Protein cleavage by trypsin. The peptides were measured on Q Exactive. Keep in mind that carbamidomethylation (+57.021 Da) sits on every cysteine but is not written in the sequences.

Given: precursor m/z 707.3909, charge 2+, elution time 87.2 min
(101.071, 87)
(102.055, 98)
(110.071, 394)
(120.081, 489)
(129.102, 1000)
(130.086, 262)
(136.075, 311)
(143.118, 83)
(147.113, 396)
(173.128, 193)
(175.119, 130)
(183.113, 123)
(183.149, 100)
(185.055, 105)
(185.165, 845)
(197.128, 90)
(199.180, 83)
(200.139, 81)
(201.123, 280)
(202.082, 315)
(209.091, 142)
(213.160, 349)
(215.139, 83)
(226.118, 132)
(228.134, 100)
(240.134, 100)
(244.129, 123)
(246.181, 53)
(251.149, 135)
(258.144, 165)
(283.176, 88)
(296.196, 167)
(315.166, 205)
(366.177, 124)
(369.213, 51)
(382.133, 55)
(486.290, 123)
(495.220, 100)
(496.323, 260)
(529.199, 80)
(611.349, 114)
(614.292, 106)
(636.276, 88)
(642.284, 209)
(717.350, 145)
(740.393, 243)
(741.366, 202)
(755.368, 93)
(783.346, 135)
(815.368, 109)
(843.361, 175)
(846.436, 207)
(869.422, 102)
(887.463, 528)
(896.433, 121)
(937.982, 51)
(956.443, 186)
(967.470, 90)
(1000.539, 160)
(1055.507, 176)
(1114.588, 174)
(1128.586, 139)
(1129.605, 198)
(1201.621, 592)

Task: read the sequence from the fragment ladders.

Precursor m/z 707.3909, charge 2+, neutral mass 1412.767 Da.

We read the y series from the C-terminus, starting from water plus a proton (19.018):
y1 147.113: +128.095 = K
y2 246.181: +99.068 = V
y4 496.323: +250.142 = possibly H + L/I
y5 611.349: +115.026 = D
y6 740.393: +129.044 = E
y7 887.463: +147.070 = F
y8 1000.539: +113.076 = L/I
y9 1114.588: +114.049 = N
y10 1201.621: +87.033 = S
Gap between the last y ion and the whole peptide (MH+): 212.15 = possibly L/I + V

b ladder as read from the N-terminus, with a proton (1.007) as the base:
b2 213.160: +212.153 = possibly L/I + V
b? 1055.507: +842.347 = residues not identified by this step
From the final b ion to the whole peptide (MH+ minus water): 340.26 = residues not identified by this step

From b 1055.507, y 496.323 and the neutral mass: 137.05 = H
From b 1055.507, y 246.181 and the neutral mass: 113.09 = L/I

These steps get as far as [212.153]SNLFEDHLVK, leaving the gaps open. Any L could be I.

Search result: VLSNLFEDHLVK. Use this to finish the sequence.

212.153 Da is VL, whose residues add up to 212.152.
Total: 1412.766 Da calculated, 1412.767 Da from the precursor.

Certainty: confident
Peaks accounted for: 147.113 -> y1 | 246.181 -> y2 | 496.323 -> y4 | 611.349 -> y5 | 740.393 -> y6 | 887.463 -> y7 | 1000.539 -> y8 | 1114.588 -> y9 | 1201.621 -> y10 | 213.160 -> b2 | 1055.507 -> b9 | 129.102 -> y1-18 | 130.086 -> y1-17 | 185.165 -> a2 | 173.128 -> int(LS-28) | 183.113 -> int(LS-18) | 200.139 -> int(NL-28) | 201.123 -> int(LS) | 202.082 -> int(SN) | 228.134 -> int(NL) | 251.149 -> int(HL) | 315.166 -> int(LSN) | 366.177 -> int(DHL) | 382.133 -> int(EDH) | 495.220 -> int(EDHL) | 102.055 -> imm(E) | 110.071 -> imm(H) | 120.081 -> imm(F)